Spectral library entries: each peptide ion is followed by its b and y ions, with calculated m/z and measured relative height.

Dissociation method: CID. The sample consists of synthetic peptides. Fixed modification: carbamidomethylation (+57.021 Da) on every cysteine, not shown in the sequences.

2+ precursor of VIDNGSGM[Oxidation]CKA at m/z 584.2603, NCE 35
(213.160 158) "b2"
(218.150 45) "y2"
(328.187 113) "b3"
(363.649 3) "y7(2+)"
(378.181 130) "y3"
(420.671 2) "y8(2+)"
(442.230 42) "b4"
(478.184 166) "y9(2+)"
(499.251 82) "b5"
(525.216 71) "y4"
(534.726 191) "y10(2+)"
(539.736 267) "b10(2+)"
(643.305 8) "b7"
(669.269 116) "y6"
(726.291 161) "y7"
(790.340 47) "b8"
(840.334 236) "y8"
(950.371 69) "b9"
(955.361 999) "y9"
(1068.445 15) "y10"
(1078.466 10) "b10"

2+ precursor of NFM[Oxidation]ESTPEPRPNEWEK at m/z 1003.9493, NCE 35
(409.154 32) "b3"
(462.235 85) "y3"
(528.267 6) "y8(2+)"
(538.197 91) "b4"
(591.277 31) "y4"
(603.266 3) "b10(2+)"
(625.229 29) "b5"
(641.315 47) "y10(2+)"
(705.320 8) "y5"
(726.276 71) "b6"
(735.355 74) "y12(2+)"
(773.336 13) "b13(2+)"
(799.876 33) "y13(2+)"
(802.373 100) "y6"
(823.329 5) "b7"
(866.375 7) "b14(2+)"
(873.394 86) "y14(2+)"
(930.896 86) "b15(2+)"
(946.928 81) "y15(2+)"
(952.372 134) "b8"
(958.474 21) "y7"
(1049.424 2) "b9"
(1055.527 999) "y8"
(1184.569 27) "y9"
(1205.526 58) "b10"
(1281.622 647) "y10"
(1302.578 2) "b11"
(1382.670 138) "y11"
(1416.621 45) "b12"
(1469.702 134) "y12"
(1545.664 71) "b13"
(1598.745 58) "y13"
(1731.743 40) "b14"
(1745.780 11) "y14"
(1860.786 33) "b15"

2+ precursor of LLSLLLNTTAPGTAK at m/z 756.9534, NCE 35
(218.150 7) "y2"
(227.175 6) "b2"
(314.207 22) "b3"
(319.198 14) "y3"
(323.182 2) "y7(2+)"
(376.219 23) "y4"
(427.292 60) "b4"
(430.727 2) "y9(2+)"
(473.272 999) "y5"
(540.376 162) "b5"
(544.309 381) "y6"
(600.353 18) "y12(2+)"
(643.869 45) "y13(2+)"
(645.357 203) "y7"
(653.460 183) "b6"
(700.411 23) "y14(2+)"
(746.404 134) "y8"
(767.503 24) "b7"
(860.447 432) "y9"
(868.550 74) "b8"
(969.598 119) "b9"
(973.531 321) "y10"
(1040.635 345) "b10"
(1086.615 116) "y11"
(1137.688 18) "b11"
(1194.709 22) "b12"
(1199.699 23) "y12"
(1286.731 34) "y13"
(1295.757 29) "b13"
(1366.794 19) "b14"

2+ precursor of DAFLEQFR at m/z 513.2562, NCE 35
(175.119 38) "y1"
(187.071 94) "b2"
(290.148 17) "y4(2+)"
(322.187 188) "y2"
(334.140 510) "b3"
(346.690 13) "y5(2+)"
(420.224 999) "y6(2+)"
(447.224 390) "b4"
(450.246 286) "y3"
(455.743 24) "y7(2+)"
(576.266 177) "b5"
(579.289 904) "y4"
(692.373 862) "y5"
(704.325 109) "b6"
(839.441 302) "y6"
(851.393 90) "b7"
(910.478 1) "y7"

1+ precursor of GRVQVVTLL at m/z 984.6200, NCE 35
(313.198 32) "b3"
(441.257 136) "b4"
(540.325 92) "b5"
(544.370 11) "y5"
(639.394 228) "b6"
(672.429 9) "y6"
(740.441 370) "b7"
(771.497 13) "y7"
(853.525 999) "b8"
(927.599 37) "y8"

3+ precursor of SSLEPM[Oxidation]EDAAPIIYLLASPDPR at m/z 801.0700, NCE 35
(242.629 18) "y4(2+)"
(272.172 444) "y2"
(286.145 22) "y5(2+)"
(288.155 29) "b3"
(321.664 19) "y6(2+)"
(378.206 16) "y7(2+)"
(387.199 38) "y3"
(417.198 114) "b4"
(484.251 360) "y4"
(514.251 29) "b5"
(516.280 59) "y9(2+)"
(571.283 999) "y5"
(629.364 130) "y11(2+)"
(642.321 425) "y6"
(661.286 118) "b6"
(677.890 123) "y12(2+)"
(713.409 166) "y13(2+)"
(755.405 330) "y7"
(790.329 180) "b7"
(806.441 13) "y15(2+)"
(868.489 62) "y8"
(905.356 108) "b8"
(976.393 81) "b9"
(993.006 297) "y18(2+)"
(1031.552 68) "y9"
(1047.430 354) "b10"
(1057.527 256) "y19(2+)"
(1114.069 106) "y20(2+)"
(1144.636 68) "y10"
(1157.585 46) "y21(2+)"
(1257.567 77) "b12"
(1257.720 77) "y11"
(1354.773 27) "y12"
(1370.651 76) "b13"
(1425.810 15) "y13"
(1496.847 3) "y14"
(1533.714 25) "b14"
(1646.798 10) "b15"
(1830.919 6) "b17"
(1887.952 6) "y17"

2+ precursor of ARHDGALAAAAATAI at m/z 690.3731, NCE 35
(203.139 8) "y2"
(228.146 11) "b2"
(304.187 37) "y3"
(361.191 12) "b7(2+)"
(365.204 11) "b3"
(375.224 28) "y4"
(396.709 43) "b8(2+)"
(432.228 117) "b9(2+)"
(446.261 44) "y5"
(467.746 311) "b10(2+)"
(480.231 50) "b4"
(503.265 600) "b11(2+)"
(517.298 41) "y6"
(537.253 15) "b5"
(538.783 785) "b12(2+)"
(588.335 46) "y7"
(589.307 999) "b13(2+)"
(608.290 56) "b6"
(624.826 910) "b14(2+)"
(659.372 52) "y8"
(721.374 124) "b7"
(772.456 15) "y9"
(792.411 164) "b8"
(843.493 2) "y10"
(863.448 211) "b9"
(900.515 7) "y11"
(934.485 260) "b10"
(1005.522 225) "b11"
(1015.542 2) "y12"
(1076.560 209) "b12"
(1152.601 27) "y13"
(1177.607 23) "b13"
(1248.644 7) "b14"

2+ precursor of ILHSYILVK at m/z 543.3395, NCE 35
(226.137 2) "b4(2+)"
(227.175 23) "b2"
(246.181 16) "y2"
(307.668 1) "b5(2+)"
(318.210 1) "y5(2+)"
(359.265 12) "y3"
(364.211 83) "b6(2+)"
(364.234 83) "b3"
(430.255 999) "y7(2+)"
(451.266 18) "b4"
(470.287 3) "b8(2+)"
(472.349 12) "y4"
(486.797 142) "y8(2+)"
(614.330 16) "b5"
(635.413 42) "y5"
(722.445 193) "y6"
(727.414 19) "b6"
(840.498 33) "b7"
(859.504 165) "y7"
(939.566 38) "b8"
(972.588 7) "y8"

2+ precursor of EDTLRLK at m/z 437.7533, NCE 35
(147.113 290) "y1"
(245.077 168) "b2"
(260.197 151) "y2"
(265.195 18) "y4(2+)"
(308.158 48) "b5(2+)"
(315.719 843) "y5(2+)"
(364.701 184) "b6(2+)"
(373.232 999) "y6(2+)"
(459.209 40) "b4"
(529.382 159) "y4"
(615.310 153) "b5"
(630.430 427) "y5"
(728.394 476) "b6"
(745.457 95) "y6"

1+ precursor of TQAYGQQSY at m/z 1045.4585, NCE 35
(301.151 25) "b3"
(397.172 91) "y3"
(464.214 66) "b4"
(521.235 37) "b5"
(525.230 61) "y4"
(582.252 205) "y5"
(649.294 319) "b6"
(745.315 664) "y6"
(777.353 600) "b7"
(816.352 999) "y7"
(864.385 595) "b8"
(944.411 20) "y8"

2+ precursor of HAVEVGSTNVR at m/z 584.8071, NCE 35
(175.119 21) "y1"
(209.103 429) "b2"
(274.187 9) "y2"
(288.659 2) "y5(2+)"
(297.156 2) "b6(2+)"
(308.172 156) "b3"
(317.169 2) "y6(2+)"
(388.230 27) "y3"
(391.196 7) "b8(2+)"
(431.225 4) "y8(2+)"
(437.214 222) "b4"
(448.217 4) "b9(2+)"
(489.278 44) "y4"
(497.751 8) "b10(2+)"
(536.283 296) "b5"
(576.310 340) "y5"
(593.304 41) "b6"
(633.331 618) "y6"
(680.336 37) "b7"
(732.400 382) "y7"
(781.384 11) "b8"
(861.442 672) "y8"
(895.427 13) "b9"
(960.511 999) "y9"
(994.495 47) "b10"
(1031.548 257) "y10"

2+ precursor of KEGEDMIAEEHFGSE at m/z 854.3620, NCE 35
(258.145 27) "b2"
(292.114 56) "y3"
(315.166 3) "b3"
(402.184 2) "b7(2+)"
(439.182 166) "y4"
(444.209 62) "b4"
(453.185 18) "y8(2+)"
(502.224 10) "b9(2+)"
(559.236 381) "b5"
(575.248 12) "y10(2+)"
(576.241 374) "y5"
(635.274 605) "b11(2+)"
(690.276 190) "b6"
(697.282 11) "y12(2+)"
(705.284 421) "y6"
(708.809 556) "b12(2+)"
(725.793 39) "y13(2+)"
(737.319 432) "b13(2+)"
(780.835 483) "b14(2+)"
(790.315 194) "y14(2+)"
(803.360 690) "b7"
(834.326 301) "y7"
(874.398 279) "b8"
(905.364 999) "y8"
(1003.440 560) "b9"
(1018.448 330) "y9"
(1132.483 539) "b10"
(1149.488 522) "y10"
(1264.515 190) "y11"
(1269.542 702) "b11"
(1393.558 39) "y12"
(1416.610 37) "b12"
(1450.579 228) "y13"
(1473.631 6) "b13"
(1579.622 190) "y14"